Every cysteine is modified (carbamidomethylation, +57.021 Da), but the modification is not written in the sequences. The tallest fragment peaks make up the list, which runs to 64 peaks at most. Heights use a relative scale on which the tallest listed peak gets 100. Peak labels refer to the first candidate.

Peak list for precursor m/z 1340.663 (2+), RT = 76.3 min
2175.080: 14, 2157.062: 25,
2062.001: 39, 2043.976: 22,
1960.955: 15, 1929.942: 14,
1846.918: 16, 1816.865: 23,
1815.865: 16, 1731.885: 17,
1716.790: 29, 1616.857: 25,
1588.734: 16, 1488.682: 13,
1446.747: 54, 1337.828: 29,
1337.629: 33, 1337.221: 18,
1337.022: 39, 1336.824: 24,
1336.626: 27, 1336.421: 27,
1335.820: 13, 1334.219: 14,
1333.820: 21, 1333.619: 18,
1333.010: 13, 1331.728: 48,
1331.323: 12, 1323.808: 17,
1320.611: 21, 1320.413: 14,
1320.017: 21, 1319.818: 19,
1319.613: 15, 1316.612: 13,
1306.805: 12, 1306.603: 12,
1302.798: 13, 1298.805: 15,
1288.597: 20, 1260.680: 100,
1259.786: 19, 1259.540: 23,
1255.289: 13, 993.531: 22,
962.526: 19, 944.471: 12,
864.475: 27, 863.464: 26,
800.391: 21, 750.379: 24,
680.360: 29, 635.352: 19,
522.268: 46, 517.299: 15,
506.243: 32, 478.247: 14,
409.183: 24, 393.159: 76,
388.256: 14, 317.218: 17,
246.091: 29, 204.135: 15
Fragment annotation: 1260.680 is y12 | 393.159 is b3 | 1446.747 is y14 | 1331.728 is y13 | 2062.001 is y20 | 506.243 is b4 | 246.091 is b2 | 680.360 is y6 | 864.475 is y8 | 2157.062 is y21-H2O | 1616.857 is y16 | 993.531 is y9 | 2043.976 is y20-H2O | 1731.885 is y17 | 317.218 is y3 | 1846.918 is y18 | 517.299 is y5 | 1960.955 is y19 | 204.135 is y2 | 478.247 is a4 | 388.256 is y4 | 2175.080 is y21
Ranked matches: {"MNFLLTNDDGIDAPGIEALYEALGK": "99%"}
Elemental formula: C119H186N28O40S
Calculated monoisotopic mass: 2679.3102 Da
Matched intensity: 44%
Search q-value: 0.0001
Protein match: Putative 5'-nucleotidase alr3139 (sll1459, P73440)
Protein positions: 1-25
Taxon: Synechocystis sp.
Measured neutral mass: 2679.311 Da
Order taken from the database: M1-N2, G10-I11, P14-I16, A18-L19, G24-K25

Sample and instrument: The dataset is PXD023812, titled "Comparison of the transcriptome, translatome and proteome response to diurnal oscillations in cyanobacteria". The biological material was derived from Synechocystis sp. PCC 6803 substr. GT-I. Experimental condition: strain: PCC 6803 substrain GT-I; material: cells; medium: BG-11; setting: turbidostat photobioreactor, artificial day-night light regime, 7% CO2. Proteins were digested with trypsin. Which instrument and fragmentation? Q Exactive HF and HCD.